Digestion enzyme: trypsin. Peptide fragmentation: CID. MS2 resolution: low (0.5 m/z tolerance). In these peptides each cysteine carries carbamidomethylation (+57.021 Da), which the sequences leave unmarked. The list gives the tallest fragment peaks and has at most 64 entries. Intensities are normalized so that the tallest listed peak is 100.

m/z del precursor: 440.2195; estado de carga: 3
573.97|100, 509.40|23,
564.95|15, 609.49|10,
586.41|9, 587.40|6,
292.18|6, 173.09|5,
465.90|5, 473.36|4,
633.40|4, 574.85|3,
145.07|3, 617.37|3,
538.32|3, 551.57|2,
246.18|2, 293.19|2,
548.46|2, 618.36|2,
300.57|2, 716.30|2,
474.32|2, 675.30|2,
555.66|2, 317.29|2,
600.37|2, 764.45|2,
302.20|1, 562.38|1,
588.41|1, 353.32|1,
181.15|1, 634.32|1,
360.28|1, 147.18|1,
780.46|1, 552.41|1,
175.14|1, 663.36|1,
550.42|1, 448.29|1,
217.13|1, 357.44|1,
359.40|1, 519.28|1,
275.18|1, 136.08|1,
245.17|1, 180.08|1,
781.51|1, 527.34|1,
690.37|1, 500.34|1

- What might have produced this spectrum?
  {"TAESIAAHYEAR": "99%"}

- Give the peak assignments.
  [(145.07, "a2"), (173.09, "b2"), (246.18, "y2"), (465.90, "y8^2"), (509.40, "y9^2"), (538.32, "y4"), (564.95, "y10-18^2"), (573.97, "y10^2"), (609.49, "y11^2")]

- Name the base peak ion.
  m/z 573.97 = y10^2; the last 10 residues (ESIAAHYEAR), charge 2+.

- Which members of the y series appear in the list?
  y2, y4, y8, y9, y10 and y11.